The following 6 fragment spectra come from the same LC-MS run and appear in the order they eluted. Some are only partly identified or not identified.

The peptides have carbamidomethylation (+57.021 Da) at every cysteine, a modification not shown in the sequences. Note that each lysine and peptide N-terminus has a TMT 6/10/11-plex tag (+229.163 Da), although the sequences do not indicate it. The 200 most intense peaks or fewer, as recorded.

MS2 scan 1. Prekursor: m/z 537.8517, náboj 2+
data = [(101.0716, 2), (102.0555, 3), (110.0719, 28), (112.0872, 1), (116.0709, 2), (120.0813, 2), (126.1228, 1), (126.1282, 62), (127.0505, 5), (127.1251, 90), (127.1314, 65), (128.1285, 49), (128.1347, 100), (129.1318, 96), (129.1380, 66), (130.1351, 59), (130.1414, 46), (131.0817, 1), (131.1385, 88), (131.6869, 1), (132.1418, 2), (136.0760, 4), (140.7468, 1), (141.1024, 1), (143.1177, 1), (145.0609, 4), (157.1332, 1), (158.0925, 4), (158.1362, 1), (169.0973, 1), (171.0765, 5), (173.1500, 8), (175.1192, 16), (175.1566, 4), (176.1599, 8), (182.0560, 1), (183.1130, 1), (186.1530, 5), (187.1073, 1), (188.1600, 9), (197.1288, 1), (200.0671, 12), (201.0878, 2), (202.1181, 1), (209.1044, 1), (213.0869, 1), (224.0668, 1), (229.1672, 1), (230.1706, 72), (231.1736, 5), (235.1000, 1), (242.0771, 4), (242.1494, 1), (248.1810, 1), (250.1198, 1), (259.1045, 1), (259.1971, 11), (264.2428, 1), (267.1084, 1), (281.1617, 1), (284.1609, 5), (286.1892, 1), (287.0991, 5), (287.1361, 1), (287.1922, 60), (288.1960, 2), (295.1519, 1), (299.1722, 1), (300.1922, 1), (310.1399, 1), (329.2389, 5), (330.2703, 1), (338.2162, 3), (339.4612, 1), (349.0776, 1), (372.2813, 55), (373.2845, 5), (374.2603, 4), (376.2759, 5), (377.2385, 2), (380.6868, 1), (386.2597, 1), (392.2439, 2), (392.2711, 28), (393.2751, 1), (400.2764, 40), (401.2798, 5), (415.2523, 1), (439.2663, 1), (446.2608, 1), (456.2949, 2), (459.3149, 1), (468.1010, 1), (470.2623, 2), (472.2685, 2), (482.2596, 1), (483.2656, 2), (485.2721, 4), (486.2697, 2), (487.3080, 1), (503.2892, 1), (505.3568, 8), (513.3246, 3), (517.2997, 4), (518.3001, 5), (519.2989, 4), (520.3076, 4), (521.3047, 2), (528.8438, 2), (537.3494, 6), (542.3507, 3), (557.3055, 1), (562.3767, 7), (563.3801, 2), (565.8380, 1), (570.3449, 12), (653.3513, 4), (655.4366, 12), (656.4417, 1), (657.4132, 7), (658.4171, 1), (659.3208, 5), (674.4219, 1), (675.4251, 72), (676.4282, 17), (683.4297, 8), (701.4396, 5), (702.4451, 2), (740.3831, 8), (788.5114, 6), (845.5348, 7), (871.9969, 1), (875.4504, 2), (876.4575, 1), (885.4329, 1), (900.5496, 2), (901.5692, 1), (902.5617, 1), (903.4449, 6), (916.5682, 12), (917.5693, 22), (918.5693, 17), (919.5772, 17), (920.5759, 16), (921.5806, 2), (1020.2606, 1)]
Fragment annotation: nothing assigned
Putative IDs: no confident match

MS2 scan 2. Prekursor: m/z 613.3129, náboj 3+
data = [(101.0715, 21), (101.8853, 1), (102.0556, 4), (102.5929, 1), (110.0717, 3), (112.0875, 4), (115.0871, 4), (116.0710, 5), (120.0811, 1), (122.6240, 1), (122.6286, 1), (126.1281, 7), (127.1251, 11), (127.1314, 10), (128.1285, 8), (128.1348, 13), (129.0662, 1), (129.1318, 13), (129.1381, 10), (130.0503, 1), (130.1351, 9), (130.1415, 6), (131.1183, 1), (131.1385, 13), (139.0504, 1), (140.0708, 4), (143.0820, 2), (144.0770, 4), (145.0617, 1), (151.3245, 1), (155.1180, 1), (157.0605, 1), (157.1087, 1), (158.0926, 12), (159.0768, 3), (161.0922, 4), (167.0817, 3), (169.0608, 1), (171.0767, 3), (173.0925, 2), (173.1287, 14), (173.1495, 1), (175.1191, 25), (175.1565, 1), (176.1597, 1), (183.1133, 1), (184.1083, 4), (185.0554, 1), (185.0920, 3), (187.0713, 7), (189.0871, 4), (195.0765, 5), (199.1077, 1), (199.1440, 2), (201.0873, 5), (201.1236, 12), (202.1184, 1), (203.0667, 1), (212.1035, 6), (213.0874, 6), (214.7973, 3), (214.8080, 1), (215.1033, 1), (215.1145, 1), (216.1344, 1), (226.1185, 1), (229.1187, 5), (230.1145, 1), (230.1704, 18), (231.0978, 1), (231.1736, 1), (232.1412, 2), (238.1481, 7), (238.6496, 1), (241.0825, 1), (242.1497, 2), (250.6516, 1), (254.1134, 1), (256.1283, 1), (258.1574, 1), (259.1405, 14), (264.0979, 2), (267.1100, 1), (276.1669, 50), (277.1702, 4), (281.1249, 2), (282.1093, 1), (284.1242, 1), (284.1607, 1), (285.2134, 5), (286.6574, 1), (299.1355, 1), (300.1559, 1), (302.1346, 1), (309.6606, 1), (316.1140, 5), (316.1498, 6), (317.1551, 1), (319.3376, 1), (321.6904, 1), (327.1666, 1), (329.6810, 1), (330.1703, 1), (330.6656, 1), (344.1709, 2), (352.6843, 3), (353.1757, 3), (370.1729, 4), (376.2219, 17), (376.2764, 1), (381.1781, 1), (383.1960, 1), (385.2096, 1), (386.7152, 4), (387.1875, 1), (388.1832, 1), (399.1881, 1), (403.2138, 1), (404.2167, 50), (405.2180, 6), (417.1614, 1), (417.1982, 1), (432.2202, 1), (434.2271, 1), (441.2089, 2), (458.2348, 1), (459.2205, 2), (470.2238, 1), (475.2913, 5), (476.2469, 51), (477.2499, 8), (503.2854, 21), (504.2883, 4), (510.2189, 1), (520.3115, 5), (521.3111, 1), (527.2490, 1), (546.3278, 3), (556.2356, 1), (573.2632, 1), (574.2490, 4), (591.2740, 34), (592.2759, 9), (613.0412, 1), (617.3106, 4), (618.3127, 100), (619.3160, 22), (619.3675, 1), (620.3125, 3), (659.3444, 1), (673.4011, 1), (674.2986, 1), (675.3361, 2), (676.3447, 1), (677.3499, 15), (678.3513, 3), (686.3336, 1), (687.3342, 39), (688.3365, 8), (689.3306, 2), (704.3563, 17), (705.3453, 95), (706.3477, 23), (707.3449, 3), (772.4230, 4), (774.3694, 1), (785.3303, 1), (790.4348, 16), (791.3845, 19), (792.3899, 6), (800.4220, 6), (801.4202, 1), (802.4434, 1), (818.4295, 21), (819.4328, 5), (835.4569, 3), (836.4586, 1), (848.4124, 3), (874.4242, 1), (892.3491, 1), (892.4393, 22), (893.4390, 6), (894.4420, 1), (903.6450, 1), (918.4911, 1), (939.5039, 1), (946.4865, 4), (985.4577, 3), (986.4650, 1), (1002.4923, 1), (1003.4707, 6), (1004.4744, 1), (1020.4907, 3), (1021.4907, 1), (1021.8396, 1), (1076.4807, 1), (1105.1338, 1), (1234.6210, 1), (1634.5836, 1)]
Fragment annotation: nothing assigned
Putative IDs: no confident match

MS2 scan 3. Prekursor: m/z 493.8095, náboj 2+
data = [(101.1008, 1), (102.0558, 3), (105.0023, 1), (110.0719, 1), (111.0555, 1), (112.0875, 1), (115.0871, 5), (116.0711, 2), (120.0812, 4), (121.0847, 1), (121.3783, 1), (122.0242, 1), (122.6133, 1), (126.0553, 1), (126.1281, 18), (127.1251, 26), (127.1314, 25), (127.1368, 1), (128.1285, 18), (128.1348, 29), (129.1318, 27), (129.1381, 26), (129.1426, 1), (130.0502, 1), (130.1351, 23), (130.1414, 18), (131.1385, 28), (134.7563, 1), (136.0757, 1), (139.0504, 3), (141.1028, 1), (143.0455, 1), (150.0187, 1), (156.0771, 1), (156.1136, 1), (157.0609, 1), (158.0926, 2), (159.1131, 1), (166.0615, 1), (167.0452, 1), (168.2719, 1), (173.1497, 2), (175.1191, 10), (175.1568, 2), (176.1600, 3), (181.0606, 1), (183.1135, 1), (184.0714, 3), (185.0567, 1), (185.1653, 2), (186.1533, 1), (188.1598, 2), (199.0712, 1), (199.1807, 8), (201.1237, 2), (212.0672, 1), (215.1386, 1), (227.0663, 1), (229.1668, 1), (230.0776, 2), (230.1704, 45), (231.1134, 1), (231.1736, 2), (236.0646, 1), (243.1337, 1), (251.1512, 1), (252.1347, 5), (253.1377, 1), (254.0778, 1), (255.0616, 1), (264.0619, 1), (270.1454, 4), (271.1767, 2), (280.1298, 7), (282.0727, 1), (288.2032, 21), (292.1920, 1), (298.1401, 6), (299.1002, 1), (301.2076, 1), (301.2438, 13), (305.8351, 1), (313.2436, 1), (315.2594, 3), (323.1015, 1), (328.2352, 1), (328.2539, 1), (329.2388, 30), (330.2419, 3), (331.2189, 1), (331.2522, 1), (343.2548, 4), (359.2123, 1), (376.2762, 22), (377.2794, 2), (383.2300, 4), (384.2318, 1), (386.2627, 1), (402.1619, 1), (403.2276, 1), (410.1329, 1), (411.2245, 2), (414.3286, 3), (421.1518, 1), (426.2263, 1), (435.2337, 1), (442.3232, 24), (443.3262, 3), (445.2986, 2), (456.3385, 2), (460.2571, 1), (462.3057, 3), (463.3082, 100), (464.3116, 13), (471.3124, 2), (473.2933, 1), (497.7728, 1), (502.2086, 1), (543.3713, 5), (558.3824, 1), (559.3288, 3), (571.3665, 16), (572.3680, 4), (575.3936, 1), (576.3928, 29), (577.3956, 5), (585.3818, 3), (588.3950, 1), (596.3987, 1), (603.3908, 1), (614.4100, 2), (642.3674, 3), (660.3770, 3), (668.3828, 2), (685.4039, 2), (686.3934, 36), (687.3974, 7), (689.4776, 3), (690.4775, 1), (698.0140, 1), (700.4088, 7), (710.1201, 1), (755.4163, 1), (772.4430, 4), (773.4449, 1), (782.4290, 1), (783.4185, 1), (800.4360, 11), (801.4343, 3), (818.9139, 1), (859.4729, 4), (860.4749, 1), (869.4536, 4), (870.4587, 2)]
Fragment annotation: nothing assigned
Putative IDs: none found

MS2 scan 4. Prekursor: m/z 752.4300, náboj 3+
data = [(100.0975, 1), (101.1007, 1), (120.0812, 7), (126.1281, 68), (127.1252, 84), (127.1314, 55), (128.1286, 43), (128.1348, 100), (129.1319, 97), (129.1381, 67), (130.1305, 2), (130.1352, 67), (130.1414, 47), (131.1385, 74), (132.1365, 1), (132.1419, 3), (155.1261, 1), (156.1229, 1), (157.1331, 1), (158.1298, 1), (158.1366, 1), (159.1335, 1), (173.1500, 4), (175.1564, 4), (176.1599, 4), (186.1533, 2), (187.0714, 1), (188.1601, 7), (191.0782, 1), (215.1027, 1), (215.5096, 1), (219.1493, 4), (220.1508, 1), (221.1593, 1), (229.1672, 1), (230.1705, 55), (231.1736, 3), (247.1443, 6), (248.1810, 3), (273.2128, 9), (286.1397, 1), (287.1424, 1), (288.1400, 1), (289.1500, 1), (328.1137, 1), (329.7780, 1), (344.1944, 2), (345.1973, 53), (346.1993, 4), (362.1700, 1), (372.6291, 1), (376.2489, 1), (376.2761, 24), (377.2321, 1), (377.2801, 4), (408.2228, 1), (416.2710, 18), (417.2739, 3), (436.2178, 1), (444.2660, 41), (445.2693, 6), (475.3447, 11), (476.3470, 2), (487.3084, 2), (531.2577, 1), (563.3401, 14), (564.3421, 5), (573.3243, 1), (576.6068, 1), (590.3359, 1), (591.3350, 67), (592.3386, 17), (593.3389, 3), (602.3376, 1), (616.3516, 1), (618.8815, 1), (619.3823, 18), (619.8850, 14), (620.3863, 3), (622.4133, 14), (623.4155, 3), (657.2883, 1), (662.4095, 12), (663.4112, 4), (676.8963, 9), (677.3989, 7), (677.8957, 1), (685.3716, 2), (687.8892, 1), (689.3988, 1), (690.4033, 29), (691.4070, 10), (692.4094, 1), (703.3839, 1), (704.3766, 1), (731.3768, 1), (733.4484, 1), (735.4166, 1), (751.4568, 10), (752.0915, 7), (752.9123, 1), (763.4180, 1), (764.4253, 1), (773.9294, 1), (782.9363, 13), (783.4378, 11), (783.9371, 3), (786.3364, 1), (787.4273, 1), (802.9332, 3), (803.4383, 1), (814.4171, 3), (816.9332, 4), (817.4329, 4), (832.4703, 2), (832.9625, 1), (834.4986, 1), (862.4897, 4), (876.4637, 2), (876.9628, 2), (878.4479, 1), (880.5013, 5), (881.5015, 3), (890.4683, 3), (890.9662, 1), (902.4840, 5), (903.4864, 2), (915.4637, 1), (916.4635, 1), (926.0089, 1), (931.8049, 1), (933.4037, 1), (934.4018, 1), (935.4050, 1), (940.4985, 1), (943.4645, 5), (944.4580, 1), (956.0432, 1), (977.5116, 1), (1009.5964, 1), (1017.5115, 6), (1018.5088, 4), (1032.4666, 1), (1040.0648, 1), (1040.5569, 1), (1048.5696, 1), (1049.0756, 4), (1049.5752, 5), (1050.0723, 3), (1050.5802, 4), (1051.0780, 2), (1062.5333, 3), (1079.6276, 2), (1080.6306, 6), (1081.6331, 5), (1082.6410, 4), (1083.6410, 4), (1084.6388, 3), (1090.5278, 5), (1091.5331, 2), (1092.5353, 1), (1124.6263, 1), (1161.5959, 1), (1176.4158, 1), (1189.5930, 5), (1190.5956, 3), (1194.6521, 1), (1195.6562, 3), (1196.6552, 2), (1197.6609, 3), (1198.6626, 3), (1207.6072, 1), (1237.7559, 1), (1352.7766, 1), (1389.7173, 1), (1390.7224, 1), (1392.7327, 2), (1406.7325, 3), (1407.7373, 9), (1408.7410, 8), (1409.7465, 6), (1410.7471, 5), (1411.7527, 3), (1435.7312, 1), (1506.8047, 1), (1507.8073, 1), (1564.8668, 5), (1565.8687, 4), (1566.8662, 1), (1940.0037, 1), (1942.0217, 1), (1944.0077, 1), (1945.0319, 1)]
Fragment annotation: nothing assigned
Putative IDs: no peptide assigned
Some peaks fit a peptide that may have been co-isolated: DVFVPDDKEEFVK (3+, m/z 752.09): y1 376.28, b2 444.27, y2 475.34, b3 591.34, y3 622.41, b4 690.40, y4 751.46, y5 880.50, b6 902.48, b7 1017.51, y6 1237.76, y7 1352.78, y9 1564.87

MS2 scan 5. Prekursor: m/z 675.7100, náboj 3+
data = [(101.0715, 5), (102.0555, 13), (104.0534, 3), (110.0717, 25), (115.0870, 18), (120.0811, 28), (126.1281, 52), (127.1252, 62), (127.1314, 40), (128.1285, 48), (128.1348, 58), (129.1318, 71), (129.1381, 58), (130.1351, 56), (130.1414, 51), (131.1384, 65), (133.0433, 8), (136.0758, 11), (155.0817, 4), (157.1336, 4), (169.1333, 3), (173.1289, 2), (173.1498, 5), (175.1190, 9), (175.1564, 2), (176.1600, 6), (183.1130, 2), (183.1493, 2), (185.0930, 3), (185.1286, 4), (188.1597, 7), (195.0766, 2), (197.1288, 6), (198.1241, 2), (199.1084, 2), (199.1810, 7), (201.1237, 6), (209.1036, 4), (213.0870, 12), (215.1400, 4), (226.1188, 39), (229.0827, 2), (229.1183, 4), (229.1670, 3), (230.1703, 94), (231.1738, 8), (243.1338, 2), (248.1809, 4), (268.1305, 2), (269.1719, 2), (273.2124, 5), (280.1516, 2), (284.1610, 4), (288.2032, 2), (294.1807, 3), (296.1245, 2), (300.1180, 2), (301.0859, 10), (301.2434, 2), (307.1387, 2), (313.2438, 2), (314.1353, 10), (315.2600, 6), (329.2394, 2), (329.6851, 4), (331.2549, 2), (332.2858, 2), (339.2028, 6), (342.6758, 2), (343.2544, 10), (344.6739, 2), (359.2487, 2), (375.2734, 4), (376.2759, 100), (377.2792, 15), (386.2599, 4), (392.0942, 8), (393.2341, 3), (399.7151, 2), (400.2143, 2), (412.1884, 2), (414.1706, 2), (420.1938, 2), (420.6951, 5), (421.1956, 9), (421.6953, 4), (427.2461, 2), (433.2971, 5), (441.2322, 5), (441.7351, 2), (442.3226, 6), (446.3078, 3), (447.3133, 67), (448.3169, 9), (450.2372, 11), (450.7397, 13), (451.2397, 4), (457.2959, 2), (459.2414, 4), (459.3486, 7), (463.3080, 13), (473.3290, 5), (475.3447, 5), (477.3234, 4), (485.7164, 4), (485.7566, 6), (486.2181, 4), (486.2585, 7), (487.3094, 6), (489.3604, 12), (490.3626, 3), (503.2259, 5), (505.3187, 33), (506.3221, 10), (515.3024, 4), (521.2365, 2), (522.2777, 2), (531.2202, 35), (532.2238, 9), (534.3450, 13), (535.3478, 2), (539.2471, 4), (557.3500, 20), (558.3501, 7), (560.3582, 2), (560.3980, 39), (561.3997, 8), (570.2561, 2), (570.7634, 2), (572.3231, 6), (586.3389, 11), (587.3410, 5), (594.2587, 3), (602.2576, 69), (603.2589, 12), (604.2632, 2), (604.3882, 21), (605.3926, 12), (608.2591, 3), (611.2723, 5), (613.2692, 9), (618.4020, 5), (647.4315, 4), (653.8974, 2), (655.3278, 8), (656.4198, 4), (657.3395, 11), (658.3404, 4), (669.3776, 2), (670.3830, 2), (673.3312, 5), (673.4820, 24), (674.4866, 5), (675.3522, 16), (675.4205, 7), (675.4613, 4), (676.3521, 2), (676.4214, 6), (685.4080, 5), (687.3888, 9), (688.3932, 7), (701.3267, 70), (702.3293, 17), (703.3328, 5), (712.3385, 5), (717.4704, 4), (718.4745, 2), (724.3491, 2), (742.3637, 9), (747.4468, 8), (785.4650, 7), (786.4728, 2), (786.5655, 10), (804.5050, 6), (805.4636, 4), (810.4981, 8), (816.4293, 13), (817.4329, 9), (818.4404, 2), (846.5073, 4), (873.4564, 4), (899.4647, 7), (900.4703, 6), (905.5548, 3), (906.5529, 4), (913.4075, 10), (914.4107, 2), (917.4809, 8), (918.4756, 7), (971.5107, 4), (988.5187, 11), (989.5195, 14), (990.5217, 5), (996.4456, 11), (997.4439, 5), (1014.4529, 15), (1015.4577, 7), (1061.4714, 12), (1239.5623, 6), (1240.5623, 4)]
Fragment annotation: nothing assigned
Putative IDs: no reliable match

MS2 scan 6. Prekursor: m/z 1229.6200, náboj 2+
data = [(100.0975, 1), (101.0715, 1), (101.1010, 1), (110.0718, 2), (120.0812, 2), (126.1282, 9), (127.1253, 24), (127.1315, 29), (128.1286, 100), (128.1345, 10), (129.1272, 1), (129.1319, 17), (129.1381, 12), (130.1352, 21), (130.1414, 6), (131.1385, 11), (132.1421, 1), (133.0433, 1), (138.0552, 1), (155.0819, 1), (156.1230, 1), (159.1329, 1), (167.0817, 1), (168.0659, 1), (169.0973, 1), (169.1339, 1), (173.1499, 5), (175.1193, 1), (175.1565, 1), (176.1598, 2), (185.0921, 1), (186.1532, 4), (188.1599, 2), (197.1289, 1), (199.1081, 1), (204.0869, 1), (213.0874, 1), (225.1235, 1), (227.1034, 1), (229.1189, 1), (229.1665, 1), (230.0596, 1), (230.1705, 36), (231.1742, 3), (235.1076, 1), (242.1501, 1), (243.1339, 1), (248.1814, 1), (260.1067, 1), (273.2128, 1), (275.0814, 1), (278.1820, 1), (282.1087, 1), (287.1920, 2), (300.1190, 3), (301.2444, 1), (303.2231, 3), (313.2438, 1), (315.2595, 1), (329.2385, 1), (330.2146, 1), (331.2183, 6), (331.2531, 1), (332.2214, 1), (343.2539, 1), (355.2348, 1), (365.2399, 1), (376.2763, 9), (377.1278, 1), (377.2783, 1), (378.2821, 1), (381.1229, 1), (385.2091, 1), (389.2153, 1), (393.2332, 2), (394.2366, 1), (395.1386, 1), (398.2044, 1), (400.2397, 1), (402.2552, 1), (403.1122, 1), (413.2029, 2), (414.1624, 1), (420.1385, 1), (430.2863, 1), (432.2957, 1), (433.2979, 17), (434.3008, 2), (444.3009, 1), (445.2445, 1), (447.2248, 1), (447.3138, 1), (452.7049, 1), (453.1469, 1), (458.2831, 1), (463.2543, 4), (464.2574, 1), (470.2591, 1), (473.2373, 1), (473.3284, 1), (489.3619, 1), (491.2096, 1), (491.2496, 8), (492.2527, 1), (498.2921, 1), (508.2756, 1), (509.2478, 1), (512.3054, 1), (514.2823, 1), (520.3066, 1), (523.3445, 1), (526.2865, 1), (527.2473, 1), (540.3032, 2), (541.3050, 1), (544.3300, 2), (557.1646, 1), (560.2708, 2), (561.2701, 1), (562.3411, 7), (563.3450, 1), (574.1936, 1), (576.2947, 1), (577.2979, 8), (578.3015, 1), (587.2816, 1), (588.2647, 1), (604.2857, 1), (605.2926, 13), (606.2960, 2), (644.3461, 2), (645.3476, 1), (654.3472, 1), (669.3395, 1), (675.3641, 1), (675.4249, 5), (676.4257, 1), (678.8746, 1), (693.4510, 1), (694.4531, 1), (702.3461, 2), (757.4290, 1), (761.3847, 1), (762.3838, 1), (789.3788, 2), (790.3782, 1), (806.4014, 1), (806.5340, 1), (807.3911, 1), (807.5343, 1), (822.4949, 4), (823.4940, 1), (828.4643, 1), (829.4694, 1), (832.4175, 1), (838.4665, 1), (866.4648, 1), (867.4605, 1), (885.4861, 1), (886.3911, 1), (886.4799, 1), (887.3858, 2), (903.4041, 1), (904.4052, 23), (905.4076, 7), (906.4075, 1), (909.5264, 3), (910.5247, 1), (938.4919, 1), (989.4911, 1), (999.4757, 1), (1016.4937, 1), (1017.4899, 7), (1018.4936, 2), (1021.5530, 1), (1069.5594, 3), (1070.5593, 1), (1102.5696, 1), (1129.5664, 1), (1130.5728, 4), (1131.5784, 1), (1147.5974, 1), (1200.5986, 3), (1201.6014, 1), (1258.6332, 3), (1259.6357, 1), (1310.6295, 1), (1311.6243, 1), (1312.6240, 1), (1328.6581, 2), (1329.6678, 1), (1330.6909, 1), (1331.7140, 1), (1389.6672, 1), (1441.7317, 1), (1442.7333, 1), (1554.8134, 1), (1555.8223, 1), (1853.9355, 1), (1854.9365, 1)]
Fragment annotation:
120.08 immonium F
126.13 reporter
127.13 reporter
127.13 reporter
128.13 reporter
128.13 reporter
129.13 reporter
129.13 reporter
129.14 reporter
130.14 reporter
130.14 reporter
131.14 reporter
132.14 reporter 13C
133.04 immonium C(cam)
175.12 y1
761.38 a4
762.38 a4 13C
789.38 b4
790.38 b4 13C
886.39 b5-H2O
887.39 b5-NH3
904.41 b5
905.41 b5 13C
906.41 b5 13C2
989.49 a6
999.48 b6-H2O
1017.49 b6
1018.49 b6 13C
1441.73 y10
1442.73 y10 13C
1554.81 y11
1555.82 y11 13C
Putative IDs:
  RCENDLEMGMLNSKFR 30%
  something unlisted 70%

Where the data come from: Species of origin: Mus musculus. Recorded for this sample: material: skeletal muscle. The protein sample was treated with trypsin for digestion. The experiment used Q Exactive HF as its mass spectrometer.